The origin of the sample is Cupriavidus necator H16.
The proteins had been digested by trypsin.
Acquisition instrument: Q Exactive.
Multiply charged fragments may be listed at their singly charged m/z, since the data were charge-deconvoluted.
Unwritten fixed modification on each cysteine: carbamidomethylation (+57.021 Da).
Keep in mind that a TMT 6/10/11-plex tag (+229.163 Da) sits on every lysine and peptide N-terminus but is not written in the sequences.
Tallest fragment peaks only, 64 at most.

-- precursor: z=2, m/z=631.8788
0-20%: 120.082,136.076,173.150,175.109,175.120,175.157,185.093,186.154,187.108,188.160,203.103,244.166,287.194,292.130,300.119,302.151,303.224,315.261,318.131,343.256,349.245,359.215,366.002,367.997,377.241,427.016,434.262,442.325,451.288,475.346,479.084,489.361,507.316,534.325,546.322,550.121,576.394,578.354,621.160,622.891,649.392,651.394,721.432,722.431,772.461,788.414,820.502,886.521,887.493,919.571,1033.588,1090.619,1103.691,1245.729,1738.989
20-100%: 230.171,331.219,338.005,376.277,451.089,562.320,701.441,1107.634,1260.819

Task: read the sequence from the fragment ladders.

Precursor (2+) at m/z 631.8788: neutral mass 1261.743 Da.

The y series goes from the C-terminus, and its starting value is water plus a proton (19.018):
y1 376.277: +357.259 = K(+229.16)
y2 475.346: +99.069 = V
y4 701.441: +226.095 = a gap consistent with E + P
y6 886.521: +185.080 = a gap consistent with A + N, or G + Q
From: last y ion; to: whole peptide (MH+); difference: 376.23 = F with the terminal +229.16

b series, read from the N-terminus, beginning at a proton (1.007):
b1 377.241: +376.234 = F with the terminal +229.16
b2 434.262: +57.021 = G
b3 562.320: +128.058 = Q
b5 788.414: +226.094 = a gap consistent with E + P
b6 887.493: +99.079 = V
Step from the last b ion to MH+ less water: 357.25 = K(+229.16)

Putting the steps together: FGQ<gap 226.094>VK. This is not a full sequence.

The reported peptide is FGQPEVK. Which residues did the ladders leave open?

The gap of 226.094 is PE, calculated 226.095.
Its calculated mass is 1261.744 Da, and the precursor gives 1261.743.

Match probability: 0.95
Ions assigned: 120.082 is immonium F; 230.171 is cleaved tag; 349.245 is a1; 376.277 is y1; 377.241 is b1; 434.262 is b2; 475.346 is y2; 534.325 is a3; 562.320 is b3; 701.441 is y4; 788.414 is b5; 886.521 is y6; 887.493 is b6